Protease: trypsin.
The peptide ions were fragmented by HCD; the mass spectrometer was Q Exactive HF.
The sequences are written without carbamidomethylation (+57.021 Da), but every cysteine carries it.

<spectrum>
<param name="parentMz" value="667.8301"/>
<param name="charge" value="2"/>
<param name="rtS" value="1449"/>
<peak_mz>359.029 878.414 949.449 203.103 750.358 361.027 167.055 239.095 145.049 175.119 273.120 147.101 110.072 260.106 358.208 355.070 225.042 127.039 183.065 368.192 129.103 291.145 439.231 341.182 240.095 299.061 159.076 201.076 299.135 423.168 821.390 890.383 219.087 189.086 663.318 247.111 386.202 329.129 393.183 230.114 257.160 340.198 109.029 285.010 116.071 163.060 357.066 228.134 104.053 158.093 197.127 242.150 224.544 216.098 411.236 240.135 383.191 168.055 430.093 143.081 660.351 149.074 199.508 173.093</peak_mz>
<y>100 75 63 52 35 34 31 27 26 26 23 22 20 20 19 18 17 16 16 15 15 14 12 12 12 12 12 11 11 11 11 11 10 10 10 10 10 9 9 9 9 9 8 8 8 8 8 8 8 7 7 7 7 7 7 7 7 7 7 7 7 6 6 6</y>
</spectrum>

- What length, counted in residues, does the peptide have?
  15 amino acid residues.

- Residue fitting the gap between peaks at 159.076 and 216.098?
  The observed gap, 57.022, agrees with the residue mass of glycine (G), 57.021.

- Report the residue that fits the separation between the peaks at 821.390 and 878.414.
  The gap equals 57.024 and corresponds to glycine (G), which has a residue mass of 57.021.

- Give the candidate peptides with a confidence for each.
  TGGGLAGASAAQSMR, 0.99

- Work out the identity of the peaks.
  175.119 y1, 663.318 y6, 750.358 y7, 821.390 y8, 878.414 y9, 949.449 y10, 159.076 b2, 216.098 b3, 273.120 b4, 386.202 b5, 158.093 y1-NH3, 368.192 b5-H2O, 439.231 b6-H2O, 358.208 a5, 228.134 int. GGL, 230.114 int. ASA, 242.150 int. GLA, 104.053 imm(M)

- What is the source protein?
  Uncharacterized protein (CHLRE_01g004200v5, A0A2K3E4Z5), residues 758 to 772.

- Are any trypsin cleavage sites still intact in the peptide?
  Missed cleavages: none.

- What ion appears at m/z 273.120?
  Peak at m/z 273.120, assigned b4: the first 4 residues (TGGG), charge 1+.

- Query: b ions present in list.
  b2, b3, b4 and b5.